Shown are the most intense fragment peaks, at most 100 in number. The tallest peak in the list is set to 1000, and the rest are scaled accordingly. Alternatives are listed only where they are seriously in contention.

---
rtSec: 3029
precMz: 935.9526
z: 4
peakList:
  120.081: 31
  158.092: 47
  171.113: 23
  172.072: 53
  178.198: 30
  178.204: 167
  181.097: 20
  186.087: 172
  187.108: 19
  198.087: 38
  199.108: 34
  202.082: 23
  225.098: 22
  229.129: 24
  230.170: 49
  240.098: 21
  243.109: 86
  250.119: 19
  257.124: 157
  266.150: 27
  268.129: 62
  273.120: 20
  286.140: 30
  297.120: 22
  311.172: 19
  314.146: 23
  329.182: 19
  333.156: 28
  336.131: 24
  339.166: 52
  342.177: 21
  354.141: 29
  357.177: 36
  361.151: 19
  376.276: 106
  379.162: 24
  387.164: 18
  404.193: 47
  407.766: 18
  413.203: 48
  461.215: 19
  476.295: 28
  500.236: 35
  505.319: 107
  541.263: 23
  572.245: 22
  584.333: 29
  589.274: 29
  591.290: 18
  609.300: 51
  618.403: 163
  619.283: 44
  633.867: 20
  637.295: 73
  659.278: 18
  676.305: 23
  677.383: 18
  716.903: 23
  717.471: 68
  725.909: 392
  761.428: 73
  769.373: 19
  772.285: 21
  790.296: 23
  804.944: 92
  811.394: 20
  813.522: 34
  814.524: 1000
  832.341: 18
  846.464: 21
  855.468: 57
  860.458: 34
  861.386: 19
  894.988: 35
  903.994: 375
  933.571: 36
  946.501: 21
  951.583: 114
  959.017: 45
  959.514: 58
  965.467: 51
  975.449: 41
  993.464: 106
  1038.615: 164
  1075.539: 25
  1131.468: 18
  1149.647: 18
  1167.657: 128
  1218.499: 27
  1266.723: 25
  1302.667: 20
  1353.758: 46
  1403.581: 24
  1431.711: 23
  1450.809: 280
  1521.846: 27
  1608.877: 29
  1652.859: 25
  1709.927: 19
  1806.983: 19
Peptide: NAAFGQSGGANSDSNSVGNAQPTSAPSVESHPVLEK[TMT6plex]
How sure: 0.99
Formula: C153[13C]4H247N46[15N]O59
Calculated mass: 3739.7877 Da
Mass error: -1.7 ppm
Matched intensity: 83%
Cleavages seen: 22 of 35
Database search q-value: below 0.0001
Protein match: YTH domain-containing family protein 1 (Ythdf1, P59326)
Peaks accounted for: 120.08 immonium F; 158.09 a2; 171.11 PT-CO internal; 172.07 GN internal; 181.10 PT-H2O internal; 186.09 b2; 187.11 SV internal; 199.11 PT internal; 202.08 NS internal; 225.10 SH internal; 229.13 a3; 230.17 cleaved tag; 240.10 b3-NH3; 243.11 GAN internal; 257.12 b3; 268.13 PTS-H2O internal; 273.12 GQS internal; 286.14 PTS internal; 314.15 NAQ internal; 333.16 FGQ internal; 336.13 ESH-H2O internal; 342.18 VGNA internal; 354.14 ESH internal; 357.18 PTSA internal; 376.28 y1; 387.16 b4-NH3; 404.19 b4; 407.77 y5++; 413.20 PSVE internal; 461.22 b5; 476.30 y6++; 500.24 PSVES internal; 505.32 y2; 541.26 PTSAPS internal; 572.25 b6-NH3; 584.33 y8++; 589.27 b6; 618.40 y3; 633.87 y9++; 637.30 PSVESH internal; 659.28 b7-NH3; 676.31 b7; 677.38 y10++; 716.90 y11-H2O++; 717.47 y4; 725.91 y11++; 761.43 y12++; 804.94 y13++; 814.52 y5; 846.46 y14-H2O++; 855.47 y14++; 861.39 b10; 894.99 y15-H2O++; 903.99 y15++; 933.57 y6-H2O; 951.58 y6; 959.02 y16-H2O++; 959.51 y16-NH3++; 1038.62 y7; 1149.65 y8-H2O; 1167.66 y8; 1266.72 y9; 1353.76 y10; 1431.71 y26-H2O++; 1450.81 y11; 1521.85 y12; 1608.88 y13; 1709.93 y14; 1806.98 y15

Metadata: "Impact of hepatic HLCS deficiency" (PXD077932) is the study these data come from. Origin (species): Mus musculus. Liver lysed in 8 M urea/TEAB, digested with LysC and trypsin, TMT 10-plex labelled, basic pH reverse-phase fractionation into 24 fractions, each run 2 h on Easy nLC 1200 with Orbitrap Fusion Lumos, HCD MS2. Recorded for this sample: run type: fraction series; material: liver; genotype: Hlcs floxed; time: 24 h fasted; tmt mix: eGFP-injected control and iCre-injected Hlcs liver knockout; fraction: 22. enzyme=trypsin. MS/MS on Orbitrap Fusion Lumos, fragmentation by HCD.